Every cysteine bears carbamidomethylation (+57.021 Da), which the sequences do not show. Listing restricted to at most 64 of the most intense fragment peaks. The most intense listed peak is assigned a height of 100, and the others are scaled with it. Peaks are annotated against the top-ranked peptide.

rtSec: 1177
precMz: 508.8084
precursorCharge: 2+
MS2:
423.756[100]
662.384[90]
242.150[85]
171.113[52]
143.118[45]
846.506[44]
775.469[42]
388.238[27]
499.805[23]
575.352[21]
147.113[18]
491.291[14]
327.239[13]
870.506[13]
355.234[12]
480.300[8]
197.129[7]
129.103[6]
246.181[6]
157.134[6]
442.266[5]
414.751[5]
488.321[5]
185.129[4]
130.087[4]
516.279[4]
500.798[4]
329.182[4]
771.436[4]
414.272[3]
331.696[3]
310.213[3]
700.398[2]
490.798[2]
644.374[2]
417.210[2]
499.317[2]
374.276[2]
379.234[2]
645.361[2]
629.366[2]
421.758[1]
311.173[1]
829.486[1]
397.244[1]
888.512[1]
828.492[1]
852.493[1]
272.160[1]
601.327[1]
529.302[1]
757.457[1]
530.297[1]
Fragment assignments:
y8 2+: 423.756
y6: 662.384
b3: 242.150
b2: 171.113
a2: 143.118
y8: 846.506
y7: 775.469
y7 2+: 388.238
parent-H2O 2+: 499.805
y5: 575.352
y1: 147.113
a4: 327.239
b9: 870.506
b4: 355.234
y9 2+: 480.300
y1-H2O: 129.103
y2: 246.181
internal LA-CO: 157.134
b5: 442.266
y8-H2O 2+: 414.751
y4: 488.321
internal LA: 185.129
y1-NH3: 130.087
b8: 771.436
a5: 414.272
y6 2+: 331.696
y6-H2O: 644.374
internal SSNK: 417.210
y3: 374.276
y7-H2O 2+: 379.234
y6-NH3: 645.361
y8-NH3: 829.486
y8-H2O: 828.492
b9-H2O: 852.493
internal ALS: 272.160
b6: 529.302
y7-H2O: 757.457
Best match: GLALSSNKVK 99%
Formula: C44H81N13O14 | Backbone bonds with an ion: 9 of 9 | Measured neutral mass: 1015.602 Da | Order taken from the database: none

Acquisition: Fragment ions were generated by HCD. These are synthetic peptides, not a digest.